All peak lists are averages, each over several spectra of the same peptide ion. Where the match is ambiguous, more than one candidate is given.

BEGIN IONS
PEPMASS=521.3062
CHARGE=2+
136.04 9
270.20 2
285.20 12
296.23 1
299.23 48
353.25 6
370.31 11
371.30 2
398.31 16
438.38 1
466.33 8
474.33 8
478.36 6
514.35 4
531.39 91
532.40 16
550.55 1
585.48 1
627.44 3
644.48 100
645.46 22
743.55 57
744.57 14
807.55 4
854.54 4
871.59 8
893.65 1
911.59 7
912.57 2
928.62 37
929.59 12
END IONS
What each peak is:
  299.23 b3
  370.31 a4
  398.31 b4
  474.33 y4
  514.35 y5-NH3
  531.39 y5
  532.40 y5 isotope
  627.44 y6-NH3
  644.48 y6
  645.46 y6 isotope
  743.55 y7
  744.57 y7 isotope
  854.54 y8-NH3
  871.59 y8
  911.59 y9-NH3
  912.57 y9-NH3 isotope
  928.62 y9
  929.59 y9 isotope
Match: IGQVIGVEAR (prob. 0.99)
Modifications: none
Theoretical neutral mass: 1040.5978 Da
Intensity explained: 89%

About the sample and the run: Biological source: Zea mays. Fragmentation: HCD. Expect fragment mass errors of up to 0.5 m/z.